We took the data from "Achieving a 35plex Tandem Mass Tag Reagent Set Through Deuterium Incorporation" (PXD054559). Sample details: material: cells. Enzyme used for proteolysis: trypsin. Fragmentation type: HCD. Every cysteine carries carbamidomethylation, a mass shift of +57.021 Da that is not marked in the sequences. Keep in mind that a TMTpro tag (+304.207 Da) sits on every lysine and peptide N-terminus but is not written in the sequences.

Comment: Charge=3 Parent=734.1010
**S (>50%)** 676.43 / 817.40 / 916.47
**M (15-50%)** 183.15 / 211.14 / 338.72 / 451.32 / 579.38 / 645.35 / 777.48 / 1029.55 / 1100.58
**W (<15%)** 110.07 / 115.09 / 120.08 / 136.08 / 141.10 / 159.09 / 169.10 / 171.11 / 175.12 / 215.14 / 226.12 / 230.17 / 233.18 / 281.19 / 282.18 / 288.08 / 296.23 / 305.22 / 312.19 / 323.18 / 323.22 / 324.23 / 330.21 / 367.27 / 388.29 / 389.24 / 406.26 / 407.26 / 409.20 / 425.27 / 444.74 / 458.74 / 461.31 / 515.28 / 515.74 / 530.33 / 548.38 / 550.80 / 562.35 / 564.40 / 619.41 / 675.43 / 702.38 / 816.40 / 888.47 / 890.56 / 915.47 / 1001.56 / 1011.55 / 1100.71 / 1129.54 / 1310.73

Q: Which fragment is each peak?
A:
mz,ion
141.10,int(AP-CO)
169.10,int(AP)
183.15,int(PL-CO)
211.14,int(PL)
215.14,int(IT)
226.12,int(PQ)
282.18,int(IAP)
288.08,int(DGD)
305.22,tag ion
312.19,int(ITP)
324.23,int(PLI)
330.21,y3-NH3++
338.72,y3++
389.24,y4++
425.27,int(PLIT)
451.32,y1
530.33,b2
562.35,y2-NH3
579.38,y2
645.35,b3
676.43,y3
702.38,b4
777.48,y4
817.40,b5
888.47,a6
890.56,y5
916.47,b6
1001.56,a7
1011.55,b7-H2O
1029.55,b7
1100.58,b8
1100.71,y7
1310.73,b10

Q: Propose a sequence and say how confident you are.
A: PQDGDVIAPLITPQK - almost certain, 99%

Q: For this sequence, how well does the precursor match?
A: Using the theoretical m/z of 734.0993, one obtains an error of +2.3 ppm.

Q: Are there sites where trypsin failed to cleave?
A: Count: 0.